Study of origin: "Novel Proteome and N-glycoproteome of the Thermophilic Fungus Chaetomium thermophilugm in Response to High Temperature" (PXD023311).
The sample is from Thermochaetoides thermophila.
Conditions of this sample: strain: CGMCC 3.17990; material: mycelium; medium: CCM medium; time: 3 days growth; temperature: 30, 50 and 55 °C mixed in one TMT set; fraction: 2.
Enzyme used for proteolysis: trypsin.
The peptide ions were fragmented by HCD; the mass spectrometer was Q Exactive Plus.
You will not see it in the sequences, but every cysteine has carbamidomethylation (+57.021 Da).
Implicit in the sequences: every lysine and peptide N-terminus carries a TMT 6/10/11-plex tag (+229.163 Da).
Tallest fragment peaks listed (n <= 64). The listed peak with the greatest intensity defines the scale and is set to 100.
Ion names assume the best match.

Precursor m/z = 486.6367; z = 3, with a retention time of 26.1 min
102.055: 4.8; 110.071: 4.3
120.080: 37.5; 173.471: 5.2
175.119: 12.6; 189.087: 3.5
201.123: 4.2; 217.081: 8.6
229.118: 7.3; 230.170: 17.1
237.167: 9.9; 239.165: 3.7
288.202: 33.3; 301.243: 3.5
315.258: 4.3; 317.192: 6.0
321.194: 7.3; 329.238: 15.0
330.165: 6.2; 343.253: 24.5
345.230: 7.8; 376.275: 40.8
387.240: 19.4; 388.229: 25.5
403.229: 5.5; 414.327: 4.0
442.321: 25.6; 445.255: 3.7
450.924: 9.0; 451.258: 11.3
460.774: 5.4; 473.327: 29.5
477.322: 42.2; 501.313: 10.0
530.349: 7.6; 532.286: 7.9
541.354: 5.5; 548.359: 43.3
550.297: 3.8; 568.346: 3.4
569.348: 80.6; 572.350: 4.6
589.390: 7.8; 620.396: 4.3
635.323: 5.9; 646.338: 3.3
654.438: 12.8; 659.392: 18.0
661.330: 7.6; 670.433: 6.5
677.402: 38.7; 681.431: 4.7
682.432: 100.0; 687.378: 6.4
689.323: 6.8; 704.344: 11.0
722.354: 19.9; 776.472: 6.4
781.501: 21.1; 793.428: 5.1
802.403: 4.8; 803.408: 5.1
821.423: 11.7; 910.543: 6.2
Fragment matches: imm. E (102.055), int VE-CO (201.123), int VE (229.118), intact tag (230.170), y2^2 (239.165), a1 (315.258), b1 (343.253), y1 (376.275), y2 (477.322), y3-H2O (530.349), a3 (541.354), y3 (548.359), b3 (569.348), a4 (654.438), y4-H2O (659.392), y4 (677.402), b4 (682.432), y5 (776.472), b5 (781.501), b6 (910.543)
Peptide: LPEIVEATK (0.99)
Mods: only the fixed ones; Molecular formula: C61[13C]8H118N12[15N]2O19; Monoisotopic mass: 1456.8907 Da; Error: -1.6 ppm; Bond coverage: 7 of 8; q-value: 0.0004; Organism: Chaetomium thermophilum